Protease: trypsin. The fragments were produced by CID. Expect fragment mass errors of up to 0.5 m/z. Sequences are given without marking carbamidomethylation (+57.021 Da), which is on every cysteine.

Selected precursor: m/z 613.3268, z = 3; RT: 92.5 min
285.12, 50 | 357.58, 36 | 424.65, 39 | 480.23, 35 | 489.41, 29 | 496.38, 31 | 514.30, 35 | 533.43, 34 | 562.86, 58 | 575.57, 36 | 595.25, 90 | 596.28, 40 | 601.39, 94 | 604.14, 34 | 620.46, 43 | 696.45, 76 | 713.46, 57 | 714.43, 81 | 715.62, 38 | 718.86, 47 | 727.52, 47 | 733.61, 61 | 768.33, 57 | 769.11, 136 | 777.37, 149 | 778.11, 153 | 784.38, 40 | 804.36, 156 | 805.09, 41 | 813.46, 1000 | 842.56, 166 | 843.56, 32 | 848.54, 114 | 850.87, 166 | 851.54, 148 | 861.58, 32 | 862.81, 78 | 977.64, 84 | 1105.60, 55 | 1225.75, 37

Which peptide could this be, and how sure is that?
HFQTVTFEDLSK[Label:13C(6)15N(2)]LEK[Label:13C(6)15N(2)] (99%)

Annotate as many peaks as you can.
285.12 -> b2, 489.41 -> y8^2+, 514.30 -> b4, 533.43 -> y4, 562.86 -> y9^2+, 620.46 -> y5, 696.45 -> b6-H2O, 713.46 -> y12^2+, 714.43 -> b6, 733.61 -> y6, 769.11 -> b13-H2O^2+ or y13-NH3^2+, 777.37 -> y13^2+, 778.11 -> b13^2+, 848.54 -> y7, 850.87 -> y14^2+, 861.58 -> b7, 977.64 -> y8, 1105.60 -> b9, 1225.75 -> y10